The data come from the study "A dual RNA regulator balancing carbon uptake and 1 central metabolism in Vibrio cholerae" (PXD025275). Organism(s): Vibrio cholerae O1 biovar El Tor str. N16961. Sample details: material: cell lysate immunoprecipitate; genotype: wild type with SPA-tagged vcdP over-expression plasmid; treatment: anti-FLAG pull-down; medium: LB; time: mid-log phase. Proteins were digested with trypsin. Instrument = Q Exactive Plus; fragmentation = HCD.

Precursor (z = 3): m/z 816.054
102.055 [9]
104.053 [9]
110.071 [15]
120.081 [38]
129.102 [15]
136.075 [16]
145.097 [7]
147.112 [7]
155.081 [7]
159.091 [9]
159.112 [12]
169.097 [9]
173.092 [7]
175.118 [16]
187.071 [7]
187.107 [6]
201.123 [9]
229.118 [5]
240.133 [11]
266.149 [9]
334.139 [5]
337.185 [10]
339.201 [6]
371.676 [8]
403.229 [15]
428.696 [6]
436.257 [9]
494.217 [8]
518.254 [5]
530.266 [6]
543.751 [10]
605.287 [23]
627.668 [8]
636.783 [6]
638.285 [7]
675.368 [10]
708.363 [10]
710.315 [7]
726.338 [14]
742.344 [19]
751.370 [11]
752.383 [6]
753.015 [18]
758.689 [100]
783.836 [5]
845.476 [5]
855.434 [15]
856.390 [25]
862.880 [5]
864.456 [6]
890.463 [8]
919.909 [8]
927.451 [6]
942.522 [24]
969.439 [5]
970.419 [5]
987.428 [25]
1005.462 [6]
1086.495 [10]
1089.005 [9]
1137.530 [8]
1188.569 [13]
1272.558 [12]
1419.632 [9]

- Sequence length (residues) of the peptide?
  23 amino acid residues.

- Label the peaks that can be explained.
  y(1) +R (175.118), y(3) +VE (403.229), y(4) +D (518.254), y(5) +S (605.287), y(6) +H (742.344), y(6)^2 (371.676), y(7) +N (856.390), y(7)^2 (428.696), y(8) +M (987.428), y(8)^2 (494.217), y(9) +V (1086.495), y(9)^2 (543.751), y(11) +GE (1272.558), y(11)^2 (636.783), y(12) +F (1419.632), y(12)^2 (710.315), y(15)^2 +SAF (862.880), y(16)^2 +N (919.909), y(17)^2 +V (969.439), y(20)^2 +PAA (1089.005), y(20)^3 (726.338), y(21)^2 +P (1137.530), y(21)^3 (758.689), b(2) +AT (173.092), b(2)-H2O (155.081), a(2) (145.097), int(PA) (169.097), int(GE) (187.071), int(EV-CO) (201.123), int(EV) (229.118), int(PAA) (240.133), int(PPA) (266.149), int(FGE) (334.139), int(PPAA) (337.185), int(PAAV) (339.201), int(PPAAV) (436.257), E immonium (102.055), M immonium (104.053), H immonium (110.071), F immonium (120.081)

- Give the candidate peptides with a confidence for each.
  ATPPAAVNSAFFGEVMNHSDVER
Chance of being right: 99%